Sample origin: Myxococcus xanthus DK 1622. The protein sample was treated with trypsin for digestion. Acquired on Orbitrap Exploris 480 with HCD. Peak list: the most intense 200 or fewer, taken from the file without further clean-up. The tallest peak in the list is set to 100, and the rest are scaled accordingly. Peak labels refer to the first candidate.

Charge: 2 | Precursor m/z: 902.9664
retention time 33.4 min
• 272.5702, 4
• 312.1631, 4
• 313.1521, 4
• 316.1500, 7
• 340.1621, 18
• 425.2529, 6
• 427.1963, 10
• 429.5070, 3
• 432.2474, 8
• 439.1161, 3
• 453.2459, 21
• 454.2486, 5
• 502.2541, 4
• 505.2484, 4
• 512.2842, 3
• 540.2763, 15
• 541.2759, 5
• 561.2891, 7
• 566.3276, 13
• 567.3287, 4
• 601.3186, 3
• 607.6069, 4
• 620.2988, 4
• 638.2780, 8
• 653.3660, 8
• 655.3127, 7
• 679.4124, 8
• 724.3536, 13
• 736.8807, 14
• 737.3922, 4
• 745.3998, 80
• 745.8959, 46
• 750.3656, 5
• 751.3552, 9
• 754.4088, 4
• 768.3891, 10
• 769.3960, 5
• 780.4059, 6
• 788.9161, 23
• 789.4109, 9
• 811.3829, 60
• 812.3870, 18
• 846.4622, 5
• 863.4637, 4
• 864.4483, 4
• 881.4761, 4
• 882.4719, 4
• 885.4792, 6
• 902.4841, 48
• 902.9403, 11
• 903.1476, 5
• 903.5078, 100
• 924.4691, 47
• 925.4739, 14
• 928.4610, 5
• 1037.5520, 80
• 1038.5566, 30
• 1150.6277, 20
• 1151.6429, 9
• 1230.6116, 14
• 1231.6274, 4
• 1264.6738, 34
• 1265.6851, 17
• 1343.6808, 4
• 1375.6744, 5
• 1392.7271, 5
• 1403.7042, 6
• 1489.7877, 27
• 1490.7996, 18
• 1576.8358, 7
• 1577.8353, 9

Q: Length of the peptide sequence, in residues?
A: Peptide length = 16 residues.

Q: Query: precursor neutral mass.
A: 1803.918 Da, from (m/z − 1.00728) × 2.

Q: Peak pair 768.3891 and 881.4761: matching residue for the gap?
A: They sit 113.0870 apart, and that matches leucine or isoleucine (L/I) (residue mass 113.0841).

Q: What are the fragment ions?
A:
- internal SPQ, 313.1521
- b3+, 316.1500
- internal PQN, 340.1621
- internal SPQN, 427.1963
- y4+, 432.2474
- internal PQNI, 453.2459
- internal PQNI 13C, 454.2486
- y5+, 561.2891
- internal PQNIL, 566.3276
- internal PQNIL 13C, 567.3287
- b6-NH3+, 638.2780
- b6+, 655.3127
- internal PQNILI, 679.4124
- y6+, 724.3536
- y13-NH3++, 736.8807
- y13++, 745.3998
- y13++ 13C, 745.8959
- b7-NH3+, 751.3552
- b7+, 768.3891
- b7+ 13C, 769.3960
- y14-NH3++, 780.4059
- y14++, 788.9161
- y14++ 13C, 789.4109
- y7+, 811.3829
- y7+ 13C, 812.3870
- b8-H2O+, 863.4637
- b8-NH3+, 864.4483
- b8+, 881.4761
- b8+ 13C, 882.4719
- y8+, 924.4691
- y8+ 13C, 925.4739
- y9+, 1037.5520
- y9+ 13C, 1038.5566
- y10+, 1150.6277
- y11+, 1264.6738
- y11+ 13C, 1265.6851
- y12+, 1392.7271
- y13+, 1489.7877
- y13+ 13C, 1490.7996
- y14+, 1576.8358
- y14+ 13C, 1577.8353

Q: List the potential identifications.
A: DISPQNILISYEGEVK
Posterior probability: 99%